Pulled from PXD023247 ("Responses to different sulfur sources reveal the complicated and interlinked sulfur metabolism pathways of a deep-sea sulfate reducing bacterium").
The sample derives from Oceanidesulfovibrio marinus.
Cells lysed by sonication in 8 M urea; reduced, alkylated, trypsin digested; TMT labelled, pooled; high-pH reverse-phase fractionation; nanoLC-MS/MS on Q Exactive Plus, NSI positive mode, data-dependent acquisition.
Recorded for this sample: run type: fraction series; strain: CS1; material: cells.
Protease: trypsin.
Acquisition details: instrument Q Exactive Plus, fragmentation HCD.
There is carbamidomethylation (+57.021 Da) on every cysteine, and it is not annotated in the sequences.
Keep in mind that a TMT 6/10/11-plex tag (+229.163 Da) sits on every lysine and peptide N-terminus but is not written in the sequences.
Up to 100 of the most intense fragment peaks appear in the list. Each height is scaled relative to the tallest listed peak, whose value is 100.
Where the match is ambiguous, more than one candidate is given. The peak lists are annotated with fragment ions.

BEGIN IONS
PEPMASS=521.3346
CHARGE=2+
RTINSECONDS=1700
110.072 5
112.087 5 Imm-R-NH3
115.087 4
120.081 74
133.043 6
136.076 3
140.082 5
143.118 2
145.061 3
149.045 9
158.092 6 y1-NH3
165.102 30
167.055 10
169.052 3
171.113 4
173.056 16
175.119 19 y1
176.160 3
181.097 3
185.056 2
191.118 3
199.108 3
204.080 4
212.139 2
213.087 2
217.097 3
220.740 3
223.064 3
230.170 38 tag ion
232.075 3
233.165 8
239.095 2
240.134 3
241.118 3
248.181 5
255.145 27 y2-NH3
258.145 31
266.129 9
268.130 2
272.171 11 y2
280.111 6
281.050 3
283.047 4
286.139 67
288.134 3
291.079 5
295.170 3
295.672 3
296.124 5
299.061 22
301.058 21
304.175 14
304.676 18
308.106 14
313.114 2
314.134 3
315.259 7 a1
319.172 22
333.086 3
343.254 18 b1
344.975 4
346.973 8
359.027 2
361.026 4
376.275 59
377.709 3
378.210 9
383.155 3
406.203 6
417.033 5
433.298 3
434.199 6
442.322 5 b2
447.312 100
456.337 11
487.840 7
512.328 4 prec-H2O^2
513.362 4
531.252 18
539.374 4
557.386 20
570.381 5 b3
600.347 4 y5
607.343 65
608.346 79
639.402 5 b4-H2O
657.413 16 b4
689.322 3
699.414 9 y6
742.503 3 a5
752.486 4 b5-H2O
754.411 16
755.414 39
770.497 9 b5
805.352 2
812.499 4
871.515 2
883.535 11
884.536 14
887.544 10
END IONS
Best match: LVQSIPR
Certainty: 75%
Measured neutral mass: 1040.655 Da